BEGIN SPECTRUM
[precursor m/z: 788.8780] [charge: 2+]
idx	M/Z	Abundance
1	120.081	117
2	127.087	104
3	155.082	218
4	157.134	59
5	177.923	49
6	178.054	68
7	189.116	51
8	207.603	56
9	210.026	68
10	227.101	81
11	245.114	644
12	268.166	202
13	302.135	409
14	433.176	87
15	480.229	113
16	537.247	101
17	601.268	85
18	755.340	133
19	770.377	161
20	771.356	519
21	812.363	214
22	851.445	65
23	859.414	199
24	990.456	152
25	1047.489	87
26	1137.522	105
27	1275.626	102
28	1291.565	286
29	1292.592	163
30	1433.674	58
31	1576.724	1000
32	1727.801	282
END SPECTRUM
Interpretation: ATIPGPPMGPGPAMGPE
Conf.: 0.99
Modifications: none; Molecular formula: C69H109N17O21S2; Monoisotopic mass: 1575.7425 Da; Error: -0.7 ppm; Share of listed intensity explained: 40%; Bonds covered: 6 of 16; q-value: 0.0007; Termini: one end was not made by the enzyme
Ions assigned:
m/z 245.114: y2
m/z 302.135: y3
m/z 155.082: b2-H2O
m/z 812.363: y9
m/z 268.166: b3-H2O
m/z 755.340: y8
m/z 480.229: int(PGPPM)
m/z 1275.626: b14
m/z 537.247: int(PGPPMG)
m/z 433.176: y4
m/z 601.268: y6
m/z 227.101: y2-H2O

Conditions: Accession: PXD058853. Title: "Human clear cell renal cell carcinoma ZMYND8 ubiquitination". Sample source (organism): Homo sapiens. The study asks how the ubiquitin ligase adaptor SPOP modifies ZMYND8 in clear cell renal cell carcinoma and drives mTOR inhibitor resistance. For this dataset, tagged ZMYND8 was co-expressed with ubiquitin and SPOP in 293T cells and immunopurified (anti-HA or anti-Flag) to map ubiquitination sites. The sample: strain: HEK293T; material: cell lysate immunoprecipitate; genotype: overexpression of tagged ZMYND8, ubiquitin and SPOP. The proteins had been digested by trypsin. The data come from LTQ Orbitrap Elite. Multiply charged fragments may be listed at their singly charged m/z, since the data were charge-deconvoluted.